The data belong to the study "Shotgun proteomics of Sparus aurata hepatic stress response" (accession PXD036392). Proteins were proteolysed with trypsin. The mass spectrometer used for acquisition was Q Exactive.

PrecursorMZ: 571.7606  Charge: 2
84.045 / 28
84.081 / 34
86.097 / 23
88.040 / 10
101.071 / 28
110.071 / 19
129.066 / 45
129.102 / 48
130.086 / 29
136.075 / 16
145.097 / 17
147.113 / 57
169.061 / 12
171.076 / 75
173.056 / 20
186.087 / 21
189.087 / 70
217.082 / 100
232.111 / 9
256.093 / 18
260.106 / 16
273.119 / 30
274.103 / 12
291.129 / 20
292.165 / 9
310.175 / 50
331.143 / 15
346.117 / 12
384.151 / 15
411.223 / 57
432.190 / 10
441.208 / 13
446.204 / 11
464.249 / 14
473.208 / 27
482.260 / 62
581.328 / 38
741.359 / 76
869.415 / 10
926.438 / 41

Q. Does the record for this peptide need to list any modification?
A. Yes, record carbamidomethylation on C5.

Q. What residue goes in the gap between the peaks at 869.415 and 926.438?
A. The step is 57.023; glycine (G) has residue mass 57.021 and matches it.

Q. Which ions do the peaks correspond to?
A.
| m/z | ion |
|---|---|
| 84.045 | Q-17 immonium |
| 84.081 | K-17 immonium |
| 88.040 | D immonium |
| 101.071 | Q immonium |
| 129.102 | y1-18 |
| 130.086 | y1-17 |
| 136.075 | Y immonium |
| 147.113 | y1 |
| 173.056 | internal DG |
| 186.087 | internal GQ |
| 189.087 | a2 |
| 217.082 | b2 |
| 232.111 | internal C[Carbamidomethyl]V-28 |
| 256.093 | b3-18 |
| 260.106 | internal C[Carbamidomethyl]V |
| 274.103 | b3 |
| 292.165 | y2-18 |
| 310.175 | y2 |
| 331.143 | internal C[Carbamidomethyl]VA |
| 346.117 | internal GQC[Carbamidomethyl] |
| 384.151 | b4-18 |
| 411.223 | y3 |
| 432.190 | internal C[Carbamidomethyl]VAT |
| 464.249 | y4-18 |
| 482.260 | y4 |
| 581.328 | y5 |
| 741.359 | y6 |
| 869.415 | y7 |
| 926.438 | y8 |

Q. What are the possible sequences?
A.
* TDGQC[Carbamidomethyl]VATYK (99%)

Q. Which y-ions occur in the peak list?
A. y1, y2, y3, y4, y5, y6, y7 and y8.

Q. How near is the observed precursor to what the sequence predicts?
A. The mass error is -0.6 ppm, as the calculated m/z is 571.7610.

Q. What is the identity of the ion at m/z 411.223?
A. You are looking at y3 at m/z 411.223, which corresponds to the last 3 residues (TYK), charge 1+.

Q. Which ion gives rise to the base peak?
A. The annotation at m/z 217.082 is b2, which stands for the first 2 residues (TD), charge 1+.